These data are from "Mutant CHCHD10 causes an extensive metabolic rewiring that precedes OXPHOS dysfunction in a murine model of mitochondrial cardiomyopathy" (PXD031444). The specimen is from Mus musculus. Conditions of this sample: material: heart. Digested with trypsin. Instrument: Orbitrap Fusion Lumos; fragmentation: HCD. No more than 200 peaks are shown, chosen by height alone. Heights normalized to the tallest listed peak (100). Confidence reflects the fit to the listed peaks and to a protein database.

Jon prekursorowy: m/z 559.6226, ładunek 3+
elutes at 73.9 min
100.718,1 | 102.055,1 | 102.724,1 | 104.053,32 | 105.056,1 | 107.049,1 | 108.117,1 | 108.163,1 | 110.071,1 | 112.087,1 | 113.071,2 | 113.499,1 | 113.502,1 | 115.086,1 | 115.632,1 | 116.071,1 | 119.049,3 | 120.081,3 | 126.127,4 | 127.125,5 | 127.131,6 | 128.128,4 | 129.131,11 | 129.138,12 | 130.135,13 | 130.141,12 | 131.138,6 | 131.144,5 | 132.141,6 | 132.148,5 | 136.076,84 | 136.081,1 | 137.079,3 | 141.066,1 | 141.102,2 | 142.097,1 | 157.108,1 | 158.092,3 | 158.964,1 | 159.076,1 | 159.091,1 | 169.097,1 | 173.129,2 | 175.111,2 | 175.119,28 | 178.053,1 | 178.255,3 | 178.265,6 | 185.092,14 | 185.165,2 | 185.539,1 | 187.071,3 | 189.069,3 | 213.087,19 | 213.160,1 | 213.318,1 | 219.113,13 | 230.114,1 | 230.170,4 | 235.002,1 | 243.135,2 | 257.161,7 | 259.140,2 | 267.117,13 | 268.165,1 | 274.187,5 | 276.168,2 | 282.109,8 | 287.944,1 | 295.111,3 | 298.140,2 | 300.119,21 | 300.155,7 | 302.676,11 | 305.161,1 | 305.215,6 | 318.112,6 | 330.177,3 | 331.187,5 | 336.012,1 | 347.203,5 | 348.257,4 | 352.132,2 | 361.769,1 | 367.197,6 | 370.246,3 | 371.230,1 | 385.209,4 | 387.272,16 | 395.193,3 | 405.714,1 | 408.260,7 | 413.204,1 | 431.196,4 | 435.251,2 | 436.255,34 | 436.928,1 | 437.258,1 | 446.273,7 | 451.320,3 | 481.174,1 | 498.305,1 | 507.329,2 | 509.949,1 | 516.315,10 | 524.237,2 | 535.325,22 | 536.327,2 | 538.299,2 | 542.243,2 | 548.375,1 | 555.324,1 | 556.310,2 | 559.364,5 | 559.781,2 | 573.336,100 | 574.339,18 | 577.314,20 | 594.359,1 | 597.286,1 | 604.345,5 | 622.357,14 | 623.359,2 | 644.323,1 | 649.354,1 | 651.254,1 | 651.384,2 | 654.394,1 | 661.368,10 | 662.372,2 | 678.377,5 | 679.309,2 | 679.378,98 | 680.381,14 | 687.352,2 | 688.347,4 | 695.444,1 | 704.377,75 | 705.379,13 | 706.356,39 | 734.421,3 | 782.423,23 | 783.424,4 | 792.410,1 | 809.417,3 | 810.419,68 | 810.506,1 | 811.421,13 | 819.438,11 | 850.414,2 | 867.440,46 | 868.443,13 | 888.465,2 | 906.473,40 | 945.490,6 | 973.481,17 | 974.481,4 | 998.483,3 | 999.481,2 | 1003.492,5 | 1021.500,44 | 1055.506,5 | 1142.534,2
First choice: [+304.2071]-MVSGMYMGELVR
Reliability: 99%
Mods: a TMTpro tag on the N-terminus | Formula: C66[13C]7H122N16[15N]2O20S3 | Calculated mass: 1675.8420 Da | Error: +2.3 ppm | Explained intensity: 71% | Bond coverage: 11 of 11 | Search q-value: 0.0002 | Species: Mus musculus | Observed mass: 1675.846 Da
Peak identities:
102.055: imm E
104.053: imm M
105.056: imm M iso1
112.087: imm R-NH3
126.127: reporter
127.125: reporter
127.131: reporter
128.128: reporter
129.131: reporter
129.138: reporter
130.135: reporter
130.141: reporter
131.138: reporter
131.144: reporter
132.141: reporter
132.148: reporter
136.076: imm Y
137.079: imm Y iso1
157.108: y1-H2O
158.092: y1-NH3
159.076: int. GE-CO
175.119: y1
185.165: int. LV-CO
187.071: int. GE
189.069: int. GM
213.160: int. LV
243.135: int. EL
257.161: y2-NH3
267.117: int. MY-CO
274.187: y2
295.111: int. MY
300.155: int. GEL
305.215: intact tag
318.112: int. MGE
352.132: int. GMY
370.246: y3-NH3
387.272: y3
408.260: a1
431.196: int. MGEL
436.255: b1
437.258: b1 iso1
481.174: int. YMGE
498.305: y4-H2O
507.329: a2
516.315: y4
535.325: b2
536.327: b2 iso1
555.324: y5-H2O
556.310: y5-NH3
573.336: y5
574.339: y5 iso1
594.359: a3
604.345: b3-H2O
622.357: b3
623.359: b3 iso1
651.384: a4
661.368: b4-H2O
662.372: b4-H2O iso1
679.378: b4
680.381: b4 iso1
687.352: y6-NH3
704.377: y6
705.379: y6 iso1
782.423: a5
783.424: a5 iso1
792.410: b5-H2O
810.419: b5
811.421: b5 iso1
850.414: y7-NH3
867.440: y7
868.443: y7 iso1
945.490: a6
973.481: b6
974.481: b6 iso1
998.483: y8
999.481: y8 iso1
1055.506: y9
1142.534: y10